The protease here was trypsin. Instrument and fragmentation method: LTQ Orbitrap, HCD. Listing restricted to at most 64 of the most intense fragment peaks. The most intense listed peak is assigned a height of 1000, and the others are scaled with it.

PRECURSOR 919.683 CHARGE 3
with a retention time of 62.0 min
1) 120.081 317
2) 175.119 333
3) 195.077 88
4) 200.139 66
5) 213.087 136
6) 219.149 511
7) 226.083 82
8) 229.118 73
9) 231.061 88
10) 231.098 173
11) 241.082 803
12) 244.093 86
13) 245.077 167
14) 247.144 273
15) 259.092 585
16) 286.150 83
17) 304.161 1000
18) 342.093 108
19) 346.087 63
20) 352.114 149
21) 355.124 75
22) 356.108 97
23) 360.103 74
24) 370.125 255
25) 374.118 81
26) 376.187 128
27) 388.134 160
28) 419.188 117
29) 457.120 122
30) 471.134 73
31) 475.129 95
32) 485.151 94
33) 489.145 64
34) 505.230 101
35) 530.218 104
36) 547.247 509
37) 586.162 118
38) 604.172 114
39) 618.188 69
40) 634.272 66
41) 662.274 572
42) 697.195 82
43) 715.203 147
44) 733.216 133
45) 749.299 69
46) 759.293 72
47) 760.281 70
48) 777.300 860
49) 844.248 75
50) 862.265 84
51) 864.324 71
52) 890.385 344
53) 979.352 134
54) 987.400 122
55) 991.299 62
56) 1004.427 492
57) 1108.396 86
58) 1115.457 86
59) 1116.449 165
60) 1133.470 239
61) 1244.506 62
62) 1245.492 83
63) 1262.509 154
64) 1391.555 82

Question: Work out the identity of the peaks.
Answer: {"175.119": "y1 +R", "304.161": "y2 +E", "419.188": "y3 +D", "547.247": "y4 +Q", "662.274": "y5 +D", "777.300": "y6 +D", "890.385": "y7 +L", "1004.427": "y8 +N", "1133.470": "y9 +E", "1262.509": "y10 +E", "1391.555": "y11 +E", "247.144": "b2 +FV", "376.187": "b3 +E", "505.230": "b4 +E", "634.272": "b5 +E", "749.299": "b6 +D", "864.324": "b7 +D", "979.352": "b8 +D", "1108.396": "b9 +E", "286.150": "y2-H2O", "530.218": "y4-NH3", "759.293": "y6-H2O", "760.281": "y6-NH3", "987.400": "y8-NH3", "1115.457": "y9-H2O", "1116.449": "y9-NH3", "1244.506": "y10-H2O", "1245.492": "y10-NH3", "219.149": "a2", "226.083": "int EN-H2O", "229.118": "int VE", "231.061": "int DD", "231.098": "int EE-CO", "241.082": "int EE-H2O", "244.093": "int EN", "245.077": "int ED", "259.092": "int EE", "342.093": "int EDD-H2O", "346.087": "int DDD", "356.108": "int EED-H2O", "360.103": "int EDD", "370.125": "int EEE-H2O", "374.118": "int EED", "388.134": "int EEE", "475.129": "int EDDD", "489.145": "int EEDD", "120.081": "Imm-F"}

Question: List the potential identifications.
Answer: FVEEEDDDEEEEEENLDDQDER
Match confidence: secure

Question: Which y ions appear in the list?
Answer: y1, y2, y3, y4, y5, y6, y7, y8, y9, y10 and y11.

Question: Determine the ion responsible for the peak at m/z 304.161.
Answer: The peak at m/z 304.161 is y2: the last 2 residues (ER), charge 1+.

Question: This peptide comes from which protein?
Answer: Transcription elongation factor SPT6 (Supt6h, Q62383), residues 30 to 51.